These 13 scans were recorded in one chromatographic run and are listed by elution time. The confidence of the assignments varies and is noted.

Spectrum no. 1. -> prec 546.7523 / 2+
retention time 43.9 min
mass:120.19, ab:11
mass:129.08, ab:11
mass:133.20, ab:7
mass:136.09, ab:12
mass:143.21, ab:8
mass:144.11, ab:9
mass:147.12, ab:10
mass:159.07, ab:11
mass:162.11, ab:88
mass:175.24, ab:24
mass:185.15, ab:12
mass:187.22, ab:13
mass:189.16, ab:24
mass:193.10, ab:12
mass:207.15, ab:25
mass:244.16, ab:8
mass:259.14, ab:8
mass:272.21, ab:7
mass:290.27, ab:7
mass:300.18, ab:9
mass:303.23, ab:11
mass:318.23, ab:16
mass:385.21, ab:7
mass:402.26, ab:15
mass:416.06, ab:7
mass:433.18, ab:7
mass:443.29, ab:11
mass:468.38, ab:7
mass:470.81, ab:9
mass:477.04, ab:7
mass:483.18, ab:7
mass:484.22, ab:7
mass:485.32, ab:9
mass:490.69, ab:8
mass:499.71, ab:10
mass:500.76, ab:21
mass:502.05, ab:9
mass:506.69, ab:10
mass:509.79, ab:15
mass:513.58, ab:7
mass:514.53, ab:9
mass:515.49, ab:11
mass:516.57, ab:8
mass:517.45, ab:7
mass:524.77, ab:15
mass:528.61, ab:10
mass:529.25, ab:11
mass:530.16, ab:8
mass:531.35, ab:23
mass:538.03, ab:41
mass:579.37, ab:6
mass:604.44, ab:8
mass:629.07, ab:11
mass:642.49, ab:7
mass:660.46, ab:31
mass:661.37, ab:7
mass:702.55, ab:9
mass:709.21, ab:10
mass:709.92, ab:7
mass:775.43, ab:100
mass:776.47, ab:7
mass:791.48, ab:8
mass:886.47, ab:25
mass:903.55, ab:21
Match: not identified
Neutral mass: 1091.490 Da

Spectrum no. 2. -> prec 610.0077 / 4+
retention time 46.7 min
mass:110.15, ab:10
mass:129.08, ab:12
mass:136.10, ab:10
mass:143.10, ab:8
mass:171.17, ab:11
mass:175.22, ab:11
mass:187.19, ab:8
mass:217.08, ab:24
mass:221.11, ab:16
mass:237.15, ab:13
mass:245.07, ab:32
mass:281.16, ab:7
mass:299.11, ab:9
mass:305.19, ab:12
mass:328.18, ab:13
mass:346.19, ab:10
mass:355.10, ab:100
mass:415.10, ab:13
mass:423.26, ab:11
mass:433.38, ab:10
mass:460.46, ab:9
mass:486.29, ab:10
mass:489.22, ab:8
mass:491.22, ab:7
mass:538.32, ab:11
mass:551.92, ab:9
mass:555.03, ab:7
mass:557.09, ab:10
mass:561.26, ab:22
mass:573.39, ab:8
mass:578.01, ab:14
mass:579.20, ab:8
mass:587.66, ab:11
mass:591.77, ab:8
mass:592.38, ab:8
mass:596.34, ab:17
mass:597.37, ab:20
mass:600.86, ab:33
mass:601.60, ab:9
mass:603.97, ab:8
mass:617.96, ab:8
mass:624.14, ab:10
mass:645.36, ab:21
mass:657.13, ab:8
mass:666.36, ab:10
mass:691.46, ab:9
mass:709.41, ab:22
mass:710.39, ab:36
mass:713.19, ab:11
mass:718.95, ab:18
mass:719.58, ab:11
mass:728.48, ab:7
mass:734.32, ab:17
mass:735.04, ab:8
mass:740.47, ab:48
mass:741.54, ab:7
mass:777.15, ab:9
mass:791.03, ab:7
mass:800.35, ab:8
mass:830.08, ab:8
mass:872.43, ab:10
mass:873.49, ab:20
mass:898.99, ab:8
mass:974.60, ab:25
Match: no peptide assigned
Neutral mass: 2436.002 Da

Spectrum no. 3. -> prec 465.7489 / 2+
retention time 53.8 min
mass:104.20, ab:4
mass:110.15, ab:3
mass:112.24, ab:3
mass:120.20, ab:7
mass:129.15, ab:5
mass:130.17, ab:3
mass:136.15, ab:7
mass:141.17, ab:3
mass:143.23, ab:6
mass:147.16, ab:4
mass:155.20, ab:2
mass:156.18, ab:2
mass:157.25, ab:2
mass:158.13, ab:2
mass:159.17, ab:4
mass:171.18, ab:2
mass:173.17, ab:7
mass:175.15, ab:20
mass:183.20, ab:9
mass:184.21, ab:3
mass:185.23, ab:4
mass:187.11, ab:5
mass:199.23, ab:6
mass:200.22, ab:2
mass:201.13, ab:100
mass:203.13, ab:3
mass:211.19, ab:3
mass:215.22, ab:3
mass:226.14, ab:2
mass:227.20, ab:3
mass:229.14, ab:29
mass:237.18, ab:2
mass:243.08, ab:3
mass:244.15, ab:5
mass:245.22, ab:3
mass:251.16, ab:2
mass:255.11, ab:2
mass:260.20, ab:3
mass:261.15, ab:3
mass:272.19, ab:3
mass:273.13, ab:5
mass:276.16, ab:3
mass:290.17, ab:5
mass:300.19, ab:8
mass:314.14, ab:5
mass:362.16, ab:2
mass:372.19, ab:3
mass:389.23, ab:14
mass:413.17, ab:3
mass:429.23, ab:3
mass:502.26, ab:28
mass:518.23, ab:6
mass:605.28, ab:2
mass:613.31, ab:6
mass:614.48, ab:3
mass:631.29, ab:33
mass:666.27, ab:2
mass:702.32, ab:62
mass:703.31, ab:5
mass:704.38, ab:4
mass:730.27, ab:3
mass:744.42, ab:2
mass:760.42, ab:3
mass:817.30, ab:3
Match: DLAELVDR
Posterior probability: 0.99
Calculated monoisotopic mass: 929.4818 Da; Precursor mass error: +1.5 ppm; Matched intensity: 64%; Neutral mass: 929.483 Da
Ions assigned:
201.13	a2
702.32	y6
631.29	y5
229.14	b2
502.26	y4
175.15	y1
389.23	y3
300.19	b3
703.31	y6 isotope
273.13	y2-NH3
290.17	y2
211.19	b2-H2O
372.19	y3-NH3
429.23	b4
158.13	y1-NH3

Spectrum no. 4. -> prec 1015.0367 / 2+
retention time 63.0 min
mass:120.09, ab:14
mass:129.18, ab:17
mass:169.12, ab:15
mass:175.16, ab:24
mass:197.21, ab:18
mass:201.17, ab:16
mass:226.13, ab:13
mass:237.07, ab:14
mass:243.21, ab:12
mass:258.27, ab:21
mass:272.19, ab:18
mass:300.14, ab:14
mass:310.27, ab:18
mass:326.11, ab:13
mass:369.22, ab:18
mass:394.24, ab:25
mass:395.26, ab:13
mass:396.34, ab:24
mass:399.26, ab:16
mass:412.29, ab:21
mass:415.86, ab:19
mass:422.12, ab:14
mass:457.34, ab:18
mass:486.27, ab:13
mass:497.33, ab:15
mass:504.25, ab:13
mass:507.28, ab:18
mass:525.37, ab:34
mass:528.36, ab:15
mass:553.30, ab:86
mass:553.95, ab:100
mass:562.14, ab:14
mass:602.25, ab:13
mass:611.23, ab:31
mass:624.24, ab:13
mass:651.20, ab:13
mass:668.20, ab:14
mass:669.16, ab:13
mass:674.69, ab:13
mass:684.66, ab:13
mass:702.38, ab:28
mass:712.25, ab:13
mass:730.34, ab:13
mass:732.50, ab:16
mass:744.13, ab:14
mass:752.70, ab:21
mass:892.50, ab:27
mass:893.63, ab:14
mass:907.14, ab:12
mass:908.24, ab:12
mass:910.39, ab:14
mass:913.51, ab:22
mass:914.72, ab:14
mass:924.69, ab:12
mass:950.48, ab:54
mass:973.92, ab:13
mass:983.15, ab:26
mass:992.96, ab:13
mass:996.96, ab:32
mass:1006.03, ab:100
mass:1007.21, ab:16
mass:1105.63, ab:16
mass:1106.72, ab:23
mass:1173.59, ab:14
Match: unknown
Neutral mass: 2028.059 Da

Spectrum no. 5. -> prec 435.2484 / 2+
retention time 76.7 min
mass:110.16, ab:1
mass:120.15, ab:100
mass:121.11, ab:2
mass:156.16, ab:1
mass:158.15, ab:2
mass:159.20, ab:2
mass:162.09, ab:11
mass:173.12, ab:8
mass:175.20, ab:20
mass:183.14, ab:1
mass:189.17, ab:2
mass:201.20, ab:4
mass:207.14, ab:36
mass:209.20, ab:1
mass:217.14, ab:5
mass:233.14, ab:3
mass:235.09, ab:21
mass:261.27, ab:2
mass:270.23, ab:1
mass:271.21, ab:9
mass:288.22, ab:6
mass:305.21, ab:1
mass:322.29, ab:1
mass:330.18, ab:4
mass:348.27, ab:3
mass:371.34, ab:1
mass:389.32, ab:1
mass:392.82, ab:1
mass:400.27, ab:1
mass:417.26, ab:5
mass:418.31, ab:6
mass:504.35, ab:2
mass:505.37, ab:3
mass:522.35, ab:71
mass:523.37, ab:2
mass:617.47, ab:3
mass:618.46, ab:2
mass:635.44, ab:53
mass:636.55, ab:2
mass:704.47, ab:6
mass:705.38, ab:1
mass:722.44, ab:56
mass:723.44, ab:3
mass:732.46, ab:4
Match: FSISFIR
Posterior probability: 0.85
Next best: FSISFLR, probability 0.05
I/L variants: identical fragment masses.
Calculated monoisotopic mass: 868.4807 Da; Precursor mass error: +1.8 ppm; Matched intensity: 66%; Neutral mass: 868.482 Da
Ions assigned (best match):
522.35	y4
722.44	y6
635.44	y5
207.14	a2
235.09	b2
175.20	y1
271.21	y2-NH3
288.22	y2
704.47	y6-H2O
418.31	y3-NH3
217.14	b2-H2O
330.18	b3-H2O
505.37	y4-NH3
723.44	y6 isotope
617.47	y5-H2O
348.27	b3
523.37	y4 isotope
158.15	y1-NH3
636.55	y5 isotope

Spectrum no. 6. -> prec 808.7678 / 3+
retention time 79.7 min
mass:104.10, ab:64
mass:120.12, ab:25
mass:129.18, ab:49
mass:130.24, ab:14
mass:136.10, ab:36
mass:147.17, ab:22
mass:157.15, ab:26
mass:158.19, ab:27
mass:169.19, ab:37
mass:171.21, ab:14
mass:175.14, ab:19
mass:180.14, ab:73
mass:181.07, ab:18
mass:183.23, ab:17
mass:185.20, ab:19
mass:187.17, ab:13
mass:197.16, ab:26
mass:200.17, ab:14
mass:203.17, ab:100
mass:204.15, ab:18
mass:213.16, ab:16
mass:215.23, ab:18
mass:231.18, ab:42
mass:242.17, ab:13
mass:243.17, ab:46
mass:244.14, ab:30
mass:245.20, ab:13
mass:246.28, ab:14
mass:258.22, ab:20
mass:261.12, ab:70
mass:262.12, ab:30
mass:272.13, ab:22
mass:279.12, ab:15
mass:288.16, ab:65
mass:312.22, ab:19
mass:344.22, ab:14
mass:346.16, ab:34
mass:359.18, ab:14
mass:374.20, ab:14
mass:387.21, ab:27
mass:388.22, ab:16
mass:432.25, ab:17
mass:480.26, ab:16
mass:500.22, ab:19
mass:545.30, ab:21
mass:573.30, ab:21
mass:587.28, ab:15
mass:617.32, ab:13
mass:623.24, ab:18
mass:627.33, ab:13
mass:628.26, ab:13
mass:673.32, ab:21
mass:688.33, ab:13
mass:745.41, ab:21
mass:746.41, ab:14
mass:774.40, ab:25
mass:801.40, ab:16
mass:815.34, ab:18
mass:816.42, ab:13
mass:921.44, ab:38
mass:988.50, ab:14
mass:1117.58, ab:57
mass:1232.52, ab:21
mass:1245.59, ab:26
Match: not identified
Neutral mass: 2423.282 Da

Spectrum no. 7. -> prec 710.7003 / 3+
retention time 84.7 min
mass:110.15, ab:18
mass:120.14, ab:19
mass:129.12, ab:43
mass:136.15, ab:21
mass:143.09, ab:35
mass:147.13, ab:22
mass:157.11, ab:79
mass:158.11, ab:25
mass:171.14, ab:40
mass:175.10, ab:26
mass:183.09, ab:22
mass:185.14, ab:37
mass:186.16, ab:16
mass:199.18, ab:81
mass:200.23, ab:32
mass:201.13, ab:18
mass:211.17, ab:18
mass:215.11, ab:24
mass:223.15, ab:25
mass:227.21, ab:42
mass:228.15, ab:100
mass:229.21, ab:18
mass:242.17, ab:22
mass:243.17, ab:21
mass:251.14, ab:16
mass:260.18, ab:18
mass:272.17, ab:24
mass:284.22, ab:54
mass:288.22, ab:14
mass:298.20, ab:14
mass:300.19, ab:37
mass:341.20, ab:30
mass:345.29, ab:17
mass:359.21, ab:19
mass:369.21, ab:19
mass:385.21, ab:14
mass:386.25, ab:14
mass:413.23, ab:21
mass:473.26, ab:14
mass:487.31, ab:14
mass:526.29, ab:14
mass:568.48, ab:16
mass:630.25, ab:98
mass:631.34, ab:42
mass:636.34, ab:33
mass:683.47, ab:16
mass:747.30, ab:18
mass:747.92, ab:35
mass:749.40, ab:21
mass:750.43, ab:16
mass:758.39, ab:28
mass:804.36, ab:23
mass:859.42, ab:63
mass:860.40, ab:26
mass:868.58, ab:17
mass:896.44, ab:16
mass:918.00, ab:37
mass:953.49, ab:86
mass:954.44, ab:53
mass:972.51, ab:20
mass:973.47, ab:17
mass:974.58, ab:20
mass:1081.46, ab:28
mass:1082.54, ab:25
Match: none found
Neutral mass: 2129.079 Da

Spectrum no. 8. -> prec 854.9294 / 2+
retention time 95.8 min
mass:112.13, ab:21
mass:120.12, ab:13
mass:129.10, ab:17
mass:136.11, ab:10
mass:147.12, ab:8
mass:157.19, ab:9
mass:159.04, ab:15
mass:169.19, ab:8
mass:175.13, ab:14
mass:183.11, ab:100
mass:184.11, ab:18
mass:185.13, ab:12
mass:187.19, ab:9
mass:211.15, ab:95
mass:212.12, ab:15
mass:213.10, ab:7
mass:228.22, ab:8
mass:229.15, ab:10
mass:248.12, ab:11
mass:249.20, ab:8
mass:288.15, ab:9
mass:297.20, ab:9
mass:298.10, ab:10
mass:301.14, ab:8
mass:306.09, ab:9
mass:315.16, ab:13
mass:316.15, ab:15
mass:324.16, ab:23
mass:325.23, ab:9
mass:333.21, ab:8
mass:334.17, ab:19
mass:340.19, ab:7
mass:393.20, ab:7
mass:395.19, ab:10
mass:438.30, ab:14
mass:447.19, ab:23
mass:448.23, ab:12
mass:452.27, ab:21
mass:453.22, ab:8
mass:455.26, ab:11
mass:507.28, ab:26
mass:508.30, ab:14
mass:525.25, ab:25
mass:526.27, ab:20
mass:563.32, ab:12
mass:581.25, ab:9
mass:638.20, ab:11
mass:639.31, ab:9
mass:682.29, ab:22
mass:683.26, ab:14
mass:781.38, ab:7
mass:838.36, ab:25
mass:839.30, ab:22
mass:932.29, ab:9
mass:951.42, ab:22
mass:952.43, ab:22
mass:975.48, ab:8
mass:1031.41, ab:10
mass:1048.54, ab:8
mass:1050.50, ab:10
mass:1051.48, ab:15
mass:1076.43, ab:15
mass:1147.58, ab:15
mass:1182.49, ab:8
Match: no peptide assigned
Neutral mass: 1707.844 Da

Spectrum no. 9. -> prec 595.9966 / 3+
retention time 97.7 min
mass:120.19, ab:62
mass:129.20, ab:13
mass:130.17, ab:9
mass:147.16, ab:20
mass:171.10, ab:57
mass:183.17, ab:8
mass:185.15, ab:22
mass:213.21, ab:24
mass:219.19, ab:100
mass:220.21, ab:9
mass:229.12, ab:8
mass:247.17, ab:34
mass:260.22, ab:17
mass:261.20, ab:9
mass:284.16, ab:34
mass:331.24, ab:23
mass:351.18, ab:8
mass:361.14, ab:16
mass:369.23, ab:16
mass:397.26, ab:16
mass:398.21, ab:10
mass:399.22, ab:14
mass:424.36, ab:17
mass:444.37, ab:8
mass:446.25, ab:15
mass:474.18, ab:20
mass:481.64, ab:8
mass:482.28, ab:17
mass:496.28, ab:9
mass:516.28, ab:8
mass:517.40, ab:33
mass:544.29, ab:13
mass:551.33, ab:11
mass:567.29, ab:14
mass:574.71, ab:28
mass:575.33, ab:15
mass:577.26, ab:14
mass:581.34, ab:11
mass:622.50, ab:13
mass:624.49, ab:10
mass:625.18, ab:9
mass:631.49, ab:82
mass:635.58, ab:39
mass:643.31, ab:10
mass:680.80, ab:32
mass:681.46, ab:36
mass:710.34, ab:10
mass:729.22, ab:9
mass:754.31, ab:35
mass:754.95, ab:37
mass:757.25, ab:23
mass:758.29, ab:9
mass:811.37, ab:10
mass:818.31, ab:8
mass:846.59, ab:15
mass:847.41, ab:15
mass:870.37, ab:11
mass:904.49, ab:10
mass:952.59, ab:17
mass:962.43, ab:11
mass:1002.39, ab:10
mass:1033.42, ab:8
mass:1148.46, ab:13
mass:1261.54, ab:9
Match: unknown
Neutral mass: 1784.968 Da

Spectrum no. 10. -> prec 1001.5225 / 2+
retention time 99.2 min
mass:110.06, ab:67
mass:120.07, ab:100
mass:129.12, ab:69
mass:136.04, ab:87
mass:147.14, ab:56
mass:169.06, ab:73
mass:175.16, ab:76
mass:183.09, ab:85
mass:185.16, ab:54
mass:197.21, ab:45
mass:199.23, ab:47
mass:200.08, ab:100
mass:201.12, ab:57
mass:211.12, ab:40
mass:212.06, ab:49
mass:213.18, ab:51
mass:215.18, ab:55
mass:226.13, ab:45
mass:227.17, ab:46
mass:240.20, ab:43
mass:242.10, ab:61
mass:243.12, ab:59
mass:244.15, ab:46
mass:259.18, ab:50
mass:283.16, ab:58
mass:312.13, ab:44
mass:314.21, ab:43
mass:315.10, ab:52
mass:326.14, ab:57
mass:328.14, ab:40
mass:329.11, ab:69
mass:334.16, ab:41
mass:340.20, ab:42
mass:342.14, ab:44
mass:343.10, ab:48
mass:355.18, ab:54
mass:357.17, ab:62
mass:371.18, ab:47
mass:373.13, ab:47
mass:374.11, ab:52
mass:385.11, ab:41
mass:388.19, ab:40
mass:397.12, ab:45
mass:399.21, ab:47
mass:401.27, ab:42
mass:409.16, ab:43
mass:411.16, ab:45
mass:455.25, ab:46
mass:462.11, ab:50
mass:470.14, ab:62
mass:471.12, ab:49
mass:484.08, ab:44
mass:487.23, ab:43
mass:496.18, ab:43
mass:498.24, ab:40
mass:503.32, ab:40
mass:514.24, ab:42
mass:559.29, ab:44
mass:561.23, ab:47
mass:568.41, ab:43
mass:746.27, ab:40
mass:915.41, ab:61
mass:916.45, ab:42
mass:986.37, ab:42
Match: no confident match
Neutral mass: 2001.030 Da

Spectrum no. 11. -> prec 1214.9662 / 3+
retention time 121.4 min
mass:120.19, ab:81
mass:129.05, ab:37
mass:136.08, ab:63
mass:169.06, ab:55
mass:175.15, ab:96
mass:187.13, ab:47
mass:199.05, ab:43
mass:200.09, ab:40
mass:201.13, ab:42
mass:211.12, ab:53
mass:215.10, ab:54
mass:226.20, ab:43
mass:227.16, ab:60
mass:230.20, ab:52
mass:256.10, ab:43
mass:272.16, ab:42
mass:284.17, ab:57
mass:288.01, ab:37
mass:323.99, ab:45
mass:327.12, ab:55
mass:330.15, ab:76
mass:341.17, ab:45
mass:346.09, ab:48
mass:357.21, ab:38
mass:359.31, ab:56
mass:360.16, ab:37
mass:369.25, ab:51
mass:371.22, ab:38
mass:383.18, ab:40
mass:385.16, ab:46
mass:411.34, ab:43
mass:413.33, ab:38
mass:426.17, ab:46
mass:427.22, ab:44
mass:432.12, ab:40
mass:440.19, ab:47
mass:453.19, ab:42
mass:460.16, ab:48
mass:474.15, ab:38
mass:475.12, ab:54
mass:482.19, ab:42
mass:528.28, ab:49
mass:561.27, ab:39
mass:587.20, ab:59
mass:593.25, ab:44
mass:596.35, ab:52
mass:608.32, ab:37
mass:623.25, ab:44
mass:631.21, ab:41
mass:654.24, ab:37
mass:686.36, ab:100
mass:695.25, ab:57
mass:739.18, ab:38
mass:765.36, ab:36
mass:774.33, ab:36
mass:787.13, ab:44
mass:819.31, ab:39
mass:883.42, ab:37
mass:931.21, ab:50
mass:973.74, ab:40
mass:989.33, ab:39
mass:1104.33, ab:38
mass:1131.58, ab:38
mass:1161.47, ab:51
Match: none found
Neutral mass: 3641.877 Da

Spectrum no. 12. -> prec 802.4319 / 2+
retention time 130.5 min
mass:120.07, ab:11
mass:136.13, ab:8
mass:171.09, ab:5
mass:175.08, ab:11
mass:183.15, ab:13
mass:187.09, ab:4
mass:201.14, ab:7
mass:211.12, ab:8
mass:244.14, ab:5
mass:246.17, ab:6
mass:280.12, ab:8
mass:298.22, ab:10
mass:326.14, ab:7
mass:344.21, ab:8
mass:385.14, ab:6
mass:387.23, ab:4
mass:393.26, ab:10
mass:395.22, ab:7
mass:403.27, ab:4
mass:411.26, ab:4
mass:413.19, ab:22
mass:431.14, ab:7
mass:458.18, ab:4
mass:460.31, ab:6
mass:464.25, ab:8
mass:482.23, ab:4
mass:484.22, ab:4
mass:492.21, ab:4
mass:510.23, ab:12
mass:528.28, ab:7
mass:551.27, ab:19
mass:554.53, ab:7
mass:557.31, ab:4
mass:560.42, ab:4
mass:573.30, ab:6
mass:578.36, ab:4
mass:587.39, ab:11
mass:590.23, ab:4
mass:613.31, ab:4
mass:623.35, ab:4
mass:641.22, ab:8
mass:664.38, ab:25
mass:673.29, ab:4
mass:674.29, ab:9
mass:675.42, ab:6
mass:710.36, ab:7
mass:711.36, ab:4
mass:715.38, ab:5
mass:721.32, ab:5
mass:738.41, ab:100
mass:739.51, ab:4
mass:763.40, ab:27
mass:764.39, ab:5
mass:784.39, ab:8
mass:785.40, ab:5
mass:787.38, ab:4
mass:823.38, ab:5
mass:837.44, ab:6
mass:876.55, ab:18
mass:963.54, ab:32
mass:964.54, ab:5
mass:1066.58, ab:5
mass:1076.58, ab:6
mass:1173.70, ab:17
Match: no peptide assigned
Neutral mass: 1602.849 Da

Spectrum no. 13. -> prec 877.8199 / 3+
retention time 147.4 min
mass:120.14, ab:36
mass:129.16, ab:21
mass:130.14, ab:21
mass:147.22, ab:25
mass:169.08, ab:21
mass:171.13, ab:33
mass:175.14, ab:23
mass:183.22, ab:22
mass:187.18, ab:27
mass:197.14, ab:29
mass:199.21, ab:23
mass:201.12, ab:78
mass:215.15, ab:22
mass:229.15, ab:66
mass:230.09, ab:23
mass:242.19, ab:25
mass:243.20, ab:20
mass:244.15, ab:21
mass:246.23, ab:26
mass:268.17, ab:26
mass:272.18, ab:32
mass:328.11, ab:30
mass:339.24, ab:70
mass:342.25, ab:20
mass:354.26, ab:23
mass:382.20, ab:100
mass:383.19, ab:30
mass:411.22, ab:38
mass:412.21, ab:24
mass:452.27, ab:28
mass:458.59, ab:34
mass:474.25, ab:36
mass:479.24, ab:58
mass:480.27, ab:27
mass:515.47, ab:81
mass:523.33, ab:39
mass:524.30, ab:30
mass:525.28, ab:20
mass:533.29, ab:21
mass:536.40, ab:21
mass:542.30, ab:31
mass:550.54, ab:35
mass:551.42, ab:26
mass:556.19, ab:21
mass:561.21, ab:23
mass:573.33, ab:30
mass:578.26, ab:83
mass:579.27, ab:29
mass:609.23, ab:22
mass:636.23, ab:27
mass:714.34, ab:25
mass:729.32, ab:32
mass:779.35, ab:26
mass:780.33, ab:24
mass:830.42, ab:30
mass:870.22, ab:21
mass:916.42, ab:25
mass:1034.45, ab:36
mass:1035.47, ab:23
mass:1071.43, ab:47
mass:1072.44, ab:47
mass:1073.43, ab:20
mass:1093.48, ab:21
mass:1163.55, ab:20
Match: DLVTLLEQTVVNTLAEIGIEAHPR
Posterior probability: 0.90
Calculated monoisotopic mass: 2630.4279 Da; Precursor mass error: +3.8 ppm; Matched intensity: 20%; Neutral mass: 2630.438 Da
Ions assigned:
201.12	a2
229.15	b2
411.22	b4-H2O
474.25	y13(3+)
272.18	y2
542.30	b5
328.11	b3
779.35	y7
714.34	b13(2+)
175.14	y1
609.23	y5

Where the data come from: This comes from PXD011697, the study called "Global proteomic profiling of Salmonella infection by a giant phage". Organism: Salmonella phage SPN3US. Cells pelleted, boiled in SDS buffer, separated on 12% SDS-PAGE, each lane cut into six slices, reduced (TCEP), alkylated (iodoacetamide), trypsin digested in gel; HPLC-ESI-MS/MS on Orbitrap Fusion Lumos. Recorded for this sample: material: cells; medium: M9CA medium with glucose. The peptides result from digestion with trypsin. Instrument used: Orbitrap Fusion Lumos. MS2 resolution: low (0.5 m/z tolerance).